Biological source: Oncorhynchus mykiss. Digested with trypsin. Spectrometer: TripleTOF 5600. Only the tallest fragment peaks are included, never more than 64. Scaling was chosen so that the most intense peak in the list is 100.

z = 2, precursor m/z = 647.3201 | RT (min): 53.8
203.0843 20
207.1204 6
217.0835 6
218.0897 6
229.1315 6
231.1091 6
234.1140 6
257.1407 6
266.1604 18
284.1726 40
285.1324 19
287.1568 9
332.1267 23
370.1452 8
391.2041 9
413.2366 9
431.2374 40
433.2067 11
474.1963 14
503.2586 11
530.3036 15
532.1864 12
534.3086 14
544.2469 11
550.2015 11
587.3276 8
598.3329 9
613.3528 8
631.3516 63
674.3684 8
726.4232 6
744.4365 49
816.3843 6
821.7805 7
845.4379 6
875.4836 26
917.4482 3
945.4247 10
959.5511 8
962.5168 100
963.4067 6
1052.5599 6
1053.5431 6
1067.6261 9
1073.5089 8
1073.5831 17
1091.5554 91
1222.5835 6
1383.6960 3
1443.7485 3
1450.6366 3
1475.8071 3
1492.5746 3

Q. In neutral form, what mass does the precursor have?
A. 1292.626 Da, found by subtracting 1.00728 from the m/z and multiplying the difference by 2.

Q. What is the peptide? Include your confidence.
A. AMESMITVFHK (prob. 99%)

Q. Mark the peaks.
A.
| m/z | ion |
|---|---|
| 203.0843 | b2 |
| 217.0835 | internal-ES |
| 257.1407 | internal-FH-CO |
| 266.1604 | y2-H2O |
| 284.1726 | y2 |
| 285.1324 | internal-FH |
| 332.1267 | b3 |
| 431.2374 | y3 |
| 530.3036 | y4 |
| 532.1864 | b5-H2O |
| 550.2015 | b5 |
| 613.3528 | y5-H2O |
| 631.3516 | y5 |
| 726.4232 | y6-H2O |
| 744.4365 | y6 |
| 875.4836 | y7 |
| 962.5168 | y8 |
| 1091.5554 | y9 |
| 1222.5835 | y10 |

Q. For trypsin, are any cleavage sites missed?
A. No site was missed.

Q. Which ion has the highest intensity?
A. Ion: y8. m/z: 962.5168. Corresponds to the last 8 residues (SMITVFHK), charge 1+.

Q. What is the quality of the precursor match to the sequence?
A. Expected m/z 647.3201; deviation -0.1 ppm.